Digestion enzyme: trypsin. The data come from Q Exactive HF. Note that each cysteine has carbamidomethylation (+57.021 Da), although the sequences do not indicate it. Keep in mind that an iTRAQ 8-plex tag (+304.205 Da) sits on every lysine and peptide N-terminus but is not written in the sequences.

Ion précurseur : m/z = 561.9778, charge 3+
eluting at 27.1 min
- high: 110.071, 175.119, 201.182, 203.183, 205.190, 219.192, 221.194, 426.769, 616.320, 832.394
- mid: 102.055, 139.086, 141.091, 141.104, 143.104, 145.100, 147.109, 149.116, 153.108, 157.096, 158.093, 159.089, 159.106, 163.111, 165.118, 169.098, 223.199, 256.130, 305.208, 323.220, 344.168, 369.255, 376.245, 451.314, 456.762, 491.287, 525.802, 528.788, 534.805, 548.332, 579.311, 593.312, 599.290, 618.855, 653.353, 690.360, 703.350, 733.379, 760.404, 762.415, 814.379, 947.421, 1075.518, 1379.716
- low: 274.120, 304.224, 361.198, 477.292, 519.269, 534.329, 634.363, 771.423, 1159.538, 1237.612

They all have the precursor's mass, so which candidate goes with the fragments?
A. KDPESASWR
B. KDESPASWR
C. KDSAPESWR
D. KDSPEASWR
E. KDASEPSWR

B, i.e. KDESPASWR.

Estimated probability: 0.99
Interpreted peaks:
y1	175.119
y2	361.198
y4	519.269
y5	616.320
y6	703.350
y7	832.394
y8	947.421
b1++	369.255
b2++	426.769
b4++	534.805
b6++	618.855
y1-NH3	158.093
y2-NH3	344.168
y5-NH3	599.290
y7-H2O	814.379
b4-H2O++	525.802
int(SPA)	256.130
Imm-E	102.055
Imm-W	159.089